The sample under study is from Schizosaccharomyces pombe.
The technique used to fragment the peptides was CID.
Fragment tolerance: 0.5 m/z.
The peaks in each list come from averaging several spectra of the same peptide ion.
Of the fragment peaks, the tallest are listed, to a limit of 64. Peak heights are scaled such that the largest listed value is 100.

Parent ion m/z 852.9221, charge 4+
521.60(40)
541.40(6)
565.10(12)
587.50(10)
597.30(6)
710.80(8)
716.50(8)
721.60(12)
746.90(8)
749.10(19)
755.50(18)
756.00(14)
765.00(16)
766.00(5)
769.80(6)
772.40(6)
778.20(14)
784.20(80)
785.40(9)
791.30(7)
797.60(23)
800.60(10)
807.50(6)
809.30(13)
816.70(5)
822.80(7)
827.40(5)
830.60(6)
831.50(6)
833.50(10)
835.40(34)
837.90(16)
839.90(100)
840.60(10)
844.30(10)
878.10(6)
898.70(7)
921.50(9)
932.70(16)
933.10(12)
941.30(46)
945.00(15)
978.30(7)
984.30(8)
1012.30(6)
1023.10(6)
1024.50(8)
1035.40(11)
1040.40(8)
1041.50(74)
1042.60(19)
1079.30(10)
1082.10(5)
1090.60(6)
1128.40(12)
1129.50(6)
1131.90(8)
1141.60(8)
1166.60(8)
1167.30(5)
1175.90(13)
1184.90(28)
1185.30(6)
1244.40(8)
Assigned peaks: 521.60 = y9^2, 587.50 = y5, 765.00 = y14^2, 784.20 = b15^2, 809.30 = y22^3, 830.60 = y7, 941.30 = b18^2, 1024.50 = y9-17, 1040.40 = b20^2, 1041.50 = y9, 1042.60 = y9+i, 1090.60 = b21^2, 1128.40 = y10, 1129.50 = y10+i, 1184.90 = b23^2, 1244.40 = b12
Potential peptides:
* APTATVAENEPYPKPQSVPTTTSPNNENNALR (fairly confident, 90%)
PTMs: none
Theoretical neutral mass: 3407.6593 Da
Protein match: Vesicle-associated membrane protein-associated protein scs22 (scs22, Q10484)
Residues the ladder does not order: A1-E10, P11-Y12, P13-P15, Q16-V18, P19-T20, P24-N25, N26-E27, N28-R32